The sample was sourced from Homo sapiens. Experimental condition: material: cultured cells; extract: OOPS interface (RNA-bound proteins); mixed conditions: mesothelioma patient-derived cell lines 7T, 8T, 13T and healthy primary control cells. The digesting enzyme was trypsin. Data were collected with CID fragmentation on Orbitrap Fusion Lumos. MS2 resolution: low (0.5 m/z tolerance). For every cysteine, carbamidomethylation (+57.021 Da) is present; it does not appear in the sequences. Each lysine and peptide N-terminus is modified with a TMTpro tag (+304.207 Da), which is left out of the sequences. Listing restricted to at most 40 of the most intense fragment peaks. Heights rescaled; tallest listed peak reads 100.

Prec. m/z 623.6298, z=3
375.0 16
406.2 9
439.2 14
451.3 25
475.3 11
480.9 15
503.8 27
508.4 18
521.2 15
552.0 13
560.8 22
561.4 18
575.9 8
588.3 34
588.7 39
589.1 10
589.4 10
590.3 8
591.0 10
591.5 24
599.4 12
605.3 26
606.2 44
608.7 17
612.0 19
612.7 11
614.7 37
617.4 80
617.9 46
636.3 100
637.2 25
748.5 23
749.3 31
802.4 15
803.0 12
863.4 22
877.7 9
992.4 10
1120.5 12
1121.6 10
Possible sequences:
#1 GLLCEENIDDCAR (secure)
Modifications: only the fixed ones
Formula: C69[13C]7H126N20[15N]2O28S2
Calculated monoisotopic mass: 1867.8729 Da
Error: -2.8 ppm
Backbone bonds with an ion: 9 of 12
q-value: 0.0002
Species: Homo sapiens
Observed mass: 1867.868 Da
Labelled peaks:
406.2 y3
475.3 b2
503.8 b6^2
521.2 y4
560.8 b7^2
561.4 y9^2
588.3 b3
617.4 b8^2
636.3 y5
637.2 y5 iso1
748.5 b4
749.3 y6
863.4 y7
992.4 y8
1120.5 b7
1121.6 b7 iso1